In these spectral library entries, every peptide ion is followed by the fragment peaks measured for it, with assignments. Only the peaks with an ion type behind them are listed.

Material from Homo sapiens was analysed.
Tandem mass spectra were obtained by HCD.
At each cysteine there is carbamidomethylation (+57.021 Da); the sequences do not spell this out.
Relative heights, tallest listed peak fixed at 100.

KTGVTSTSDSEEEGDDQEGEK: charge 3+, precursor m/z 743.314
877.349 100% [y8] | 102.055 63% [imm E] | 1006.394 47% [y9] | 333.176 38% [y3] |
129.102 34% [y1-H2O] | 1093.499 31% [b11] | 1135.436 26% [y10] | 705.304 25% [y6] |
877.425 24% [b9] | 241.081 24% [int. EE-H2O] | 386.239 23% [b4] | 820.331 23% [y7] |
462.218 22% [y4] | 147.113 22% [y1] | 259.092 22% [int. EE] | 964.456 18% [b10] |
590.276 16% [y5] | 1222.541 16% [b12] | 487.286 15% [b5] | 988.383 14% [y9-H2O] |
217.081 14% [int. SE] | 946.446 14% [b10-H2O] | 199.071 12% [int. SE-H2O] | 130.086 12% [y1-NH3] |
189.087 11% [int. TS] | 675.366 10% [b7] | 762.396 9% [b8] | 538.248 9% [b11-H2O^2] |
258.144 9% [y2-H2O] | 573.250 8% [y5-NH3] | 1117.423 8% [y10-H2O] | 574.318 8% [b6] |
1075.486 7% [b11-H2O] | 444.208 7% [y4-H2O] | 346.124 7% [int. SEE] | 473.726 6% [b10-H2O^2] |
203.066 6% [int. SD] | 602.770 6% [b12-H2O^2] | 547.253 5% [b11^2] | 231.097 5% [int. EE-CO] |
859.338 5% [y8-H2O] | 276.155 5% [y2] | 482.731 5% [b10^2] | 469.276 5% [b5-H2O] |
171.076 5% [int. TS-H2O] | 230.149 5% [b2] | 373.134 5% [int. DQE] | 611.775 5% [b12^2] |
657.354 4% [b7-H2O] | 1264.480 4% [y11] | 859.413 4% [b9-H2O] | 258.108 4% [int. QE] |
101.071 4% [imm Q] | 1204.529 4% [b12-H2O]
Match confidence: 0.99